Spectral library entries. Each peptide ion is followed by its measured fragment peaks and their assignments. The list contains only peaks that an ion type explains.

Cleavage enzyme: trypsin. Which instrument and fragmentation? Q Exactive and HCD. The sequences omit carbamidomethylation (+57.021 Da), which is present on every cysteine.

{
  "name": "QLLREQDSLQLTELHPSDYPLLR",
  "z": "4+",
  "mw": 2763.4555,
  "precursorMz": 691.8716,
  "peakList": {"214.155": [10, "a(2)"], "242.150": [6, "b(2)"], "251.151": [5, "internal LH"], "288.204": [6, "y(2)"], "433.230": [8, "b(7)-18^2"], "476.746": [11, "b(8)-18^2"], "480.762": [9, "y(8)^2"], "494.308": [5, "b(4)-17"], "498.339": [7, "y(4)"], "549.292": [10, "y(9)^2"], "597.317": [10, "b(10)-18^2"], "661.406": [28, "y(5)"], "687.366": [8, "parent-18^4"], "687.621": [9, "parent-17^4"], "687.870": [9, "parent-17^4 isotope"], "720.880": [11, "y(12)^2"], "751.409": [7, "b(6)-17"], "768.908": [8, "b(13)-18^2"], "777.422": [17, "y(13)^2"], "832.938": [17, "y(14)-17^2"], "841.457": [7, "y(14)^2"], "863.460": [8, "y(7)"], "866.440": [14, "b(7)-17"], "883.463": [8, "b(7)"], "952.484": [6, "b(8)-18"], "953.472": [19, "b(8)-17"], "960.516": [100, "y(8)"], "970.495": [14, "b(8)"], "1066.554": [8, "b(9)-17"], "1083.577": [9, "b(9)"], "1097.575": [17, "y(9)"], "1211.645": [5, "b(10)"]}
}
P(correct): 99%

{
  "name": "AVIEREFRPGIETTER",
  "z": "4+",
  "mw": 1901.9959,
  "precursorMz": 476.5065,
  "peakList": {"143.118": [100, "a(2)"], "158.092": [6, "y(1)-17"], "171.113": [15, "b(2)"], "175.119": [47, "y(1)"], "304.162": [6, "y(2)"], "405.209": [14, "y(3)"], "451.733": [6, "y(8)^2"], "497.596": [16, "y(12)^3"], "497.933": [24, "y(12)^3 isotope"], "506.259": [35, "y(4)"], "540.610": [20, "y(13)^3"], "540.945": [25, "y(13)^3 isotope"], "603.317": [18, "y(10)^2"], "611.327": [78, "y(15)^3"], "635.296": [6, "y(5)"], "667.841": [15, "y(11)^2"], "737.373": [15, "y(12)-17^2"], "801.898": [25, "y(13)-17^2"], "805.405": [7, "y(7)"], "902.457": [29, "y(8)"]}
}
P(correct): 99%

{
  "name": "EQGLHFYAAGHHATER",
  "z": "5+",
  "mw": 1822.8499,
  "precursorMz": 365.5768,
  "peakList": {"129.066": [26, "internal AG"], "136.076": [100, "imm(Y)"], "167.093": [15, "internal GH-28"], "175.119": [31, "y(1)"], "195.089": [24, "internal GH"], "209.103": [10, "internal HA"], "240.098": [10, "b(2)-18"], "266.125": [16, "internal AGH"], "285.134": [8, "internal HF"], "304.161": [14, "y(2)"], "307.156": [33, "y(5)^2"], "308.172": [11, "internal GLH"], "375.686": [26, "y(6)^2"], "404.196": [27, "y(7)^2"], "405.208": [21, "y(3)"], "430.709": [8, "y(8)-18^2"], "439.715": [41, "y(8)^2"], "466.224": [9, "y(12)^3"], "475.234": [25, "y(9)^2"], "476.246": [63, "y(4)"], "595.299": [7, "y(5)-18"], "613.305": [91, "y(5)"]}
}
P(correct): 99%

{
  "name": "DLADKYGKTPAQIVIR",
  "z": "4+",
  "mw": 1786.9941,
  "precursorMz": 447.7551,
  "peakList": {"136.076": [17, "imm(Y)"], "158.092": [6, "y(1)-17"], "175.119": [41, "y(1)"], "201.124": [100, "a(2)"], "229.119": [11, "b(2)"], "271.176": [7, "y(2)-17"], "288.204": [27, "y(2)"], "297.156": [7, "internal PAQ"], "387.271": [51, "y(3)"], "500.353": [29, "y(4)"], "628.415": [6, "y(5)"], "796.510": [22, "y(7)"], "897.554": [6, "y(8)"]}
}
P(correct): 99%

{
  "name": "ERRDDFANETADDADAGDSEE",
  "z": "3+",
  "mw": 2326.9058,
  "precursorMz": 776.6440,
  "peakList": {"189.087": [5, "internal SE-28"], "199.072": [5, "internal SE-18"], "217.080": [8, "internal SE"], "259.092": [22, "y(2)-18"], "346.125": [4, "y(3)-18"], "567.253": [7, "b(9)^2"], "617.775": [8, "b(10)^2"], "672.309": [13, "b(5)"], "710.806": [40, "b(12)^2"], "768.321": [49, "b(13)^2"], "852.343": [5, "b(15)-18^2"], "852.844": [19, "b(15)-17^2"], "861.354": [100, "b(15)^2"], "896.868": [6, "b(16)^2"], "897.374": [7, "b(16)^2 isotope"], "925.380": [8, "b(17)^2"], "925.883": [14, "b(17)^2 isotope"], "974.384": [7, "b(18)-17^2"], "982.896": [63, "b(18)^2"], "1017.401": [25, "b(19)-18^2"], "1026.407": [15, "b(19)^2"], "1090.932": [16, "b(20)^2"]}
}
P(correct): 99%

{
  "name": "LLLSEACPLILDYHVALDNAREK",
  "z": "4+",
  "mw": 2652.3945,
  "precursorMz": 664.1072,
  "peakList": {"183.150": [30, "internal PL-28"], "189.088": [10, "internal SE-28"], "199.181": [100, "a(2)"], "201.124": [12, "internal LS"], "211.144": [31, "internal PL"], "217.083": [26, "internal SE"], "227.176": [70, "b(2)"], "232.076": [9, "internal AC"], "288.120": [25, "internal SEA"], "301.130": [10, "internal YH"], "324.227": [15, "internal PLI"], "371.178": [11, "internal CPL"], "401.206": [14, "internal LSEA"], "529.243": [11, "internal LDYH"], "552.340": [14, "internal PLILD"], "576.812": [17, "y(10)^2"], "617.339": [37, "y(5)"], "658.346": [19, "y(11)^2"], "715.860": [16, "y(12)^2"], "732.365": [19, "y(6)"], "772.399": [40, "y(13)^2"], "828.944": [48, "y(14)^2"], "845.444": [22, "y(7)"], "885.484": [19, "y(15)^2"], "916.490": [86, "y(8)"], "925.005": [9, "y(16)-18^2"], "925.510": [14, "y(16)-18^2 isotope"], "934.010": [100, "y(16)^2"], "1014.025": [10, "y(17)^2"], "1015.551": [49, "y(9)"], "1152.618": [26, "y(10)"], "1315.673": [19, "y(11)"], "1430.706": [17, "y(12)"], "1543.788": [15, "y(13)"]}
}
P(correct): 99%